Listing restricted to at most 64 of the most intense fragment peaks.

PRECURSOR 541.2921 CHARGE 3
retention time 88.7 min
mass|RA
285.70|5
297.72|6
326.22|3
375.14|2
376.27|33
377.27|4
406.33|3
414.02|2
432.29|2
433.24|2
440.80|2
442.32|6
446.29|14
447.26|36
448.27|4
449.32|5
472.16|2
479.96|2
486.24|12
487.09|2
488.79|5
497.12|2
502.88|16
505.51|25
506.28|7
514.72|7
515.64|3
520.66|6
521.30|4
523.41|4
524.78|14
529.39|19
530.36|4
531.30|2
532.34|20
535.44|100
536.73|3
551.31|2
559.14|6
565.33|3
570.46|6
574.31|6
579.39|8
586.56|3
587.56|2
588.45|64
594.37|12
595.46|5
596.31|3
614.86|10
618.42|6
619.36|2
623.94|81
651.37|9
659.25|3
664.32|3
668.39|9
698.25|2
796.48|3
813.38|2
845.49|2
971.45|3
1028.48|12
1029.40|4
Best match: [TMT6plex]-GTYFDGTGFAK[TMT6plex] - 99%
Mods: a TMT 6/10/11-plex tag on the N-terminus and a TMT 6/10/11-plex tag on K11
Molecular formula: C70[13C]8H114N14[15N]2O21
Theoretical neutral mass: 1620.8554 Da
Precursor error: -0.5 ppm
Explained intensity: 63%
Cleavages seen: 7 of 10
Protein match: Laminin subunit alpha-2 (LAMA2, P24043)
Residues: 2941-2951
Fragment annotation: {"376.27": "y1+", "377.27": "y1+ M+1", "447.26": "y2+", "448.27": "y2+ M+1", "486.24": "b7++", "514.72": "b8++", "535.44": "prec-H2O+++", "551.31": "b3+", "579.39": "b9-H2O++", "588.45": "b9++", "594.37": "y3+", "595.46": "y3+ M+1", "614.86": "b10-H2O++", "623.94": "b10++", "651.37": "y4+", "668.39": "y10++", "813.38": "b5+", "971.45": "b7+", "1028.48": "b8+", "1029.40": "b8+ M+1"}

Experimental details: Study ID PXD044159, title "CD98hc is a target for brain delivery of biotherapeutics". Origin (species): Homo sapiens. Proteins were cut into peptides with trypsin. Instrument: Orbitrap Fusion; fragmentation: CID. Expect fragment mass errors of up to 0.5 m/z.